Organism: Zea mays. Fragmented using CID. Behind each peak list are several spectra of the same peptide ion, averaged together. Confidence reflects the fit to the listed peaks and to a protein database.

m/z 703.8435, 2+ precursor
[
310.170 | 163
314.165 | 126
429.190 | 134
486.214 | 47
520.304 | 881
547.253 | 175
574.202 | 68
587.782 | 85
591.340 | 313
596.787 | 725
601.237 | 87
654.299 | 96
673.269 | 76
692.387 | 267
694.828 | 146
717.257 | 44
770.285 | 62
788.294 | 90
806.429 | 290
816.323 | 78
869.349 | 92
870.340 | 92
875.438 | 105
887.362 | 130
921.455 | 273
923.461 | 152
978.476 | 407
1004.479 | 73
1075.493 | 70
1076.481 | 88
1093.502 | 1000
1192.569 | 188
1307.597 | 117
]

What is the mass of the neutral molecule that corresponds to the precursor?
Multiplying (m/z − 1.00728) by 2 gives a neutral mass of 1405.672 Da.

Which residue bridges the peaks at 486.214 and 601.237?
The gap is 115.023, which matches aspartate (D), residue mass 115.027.

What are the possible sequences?
VDVN(+0.98)GDNTAPIYK (confidence 0.99)

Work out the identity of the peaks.
310.170: y(2), 520.304: y(4), 591.340: y(5), 692.387: y(6), 806.429: y(7), 921.455: y(8), 978.476: y(9), 1093.502: y(10), 547.253: y(10)²⁺, 1192.569: y(11), 596.787: y(11)²⁺, 1307.597: y(12), 654.299: y(12)²⁺, 314.165: b(3), 429.190: b(4), 486.214: b(5), 601.237: b(6), 816.323: b(8), 887.362: b(9), 1075.493: y(10)-H2O, 1076.481: y(10)-NH3, 587.782: y(11)-H2O²⁺, 869.349: b(9)-H2O, 870.340: b(9)-NH3, 694.828: precursor-H2O²⁺

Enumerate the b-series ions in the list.
b3, b4, b5, b6, b8 and b9.

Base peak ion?
m/z 1093.502 represents y(10), namely the last 10 residues (NGDNTAPIYK), charge 1+.

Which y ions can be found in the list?
y2, y4, y5, y6, y7, y8, y9, y10, y11 and y12.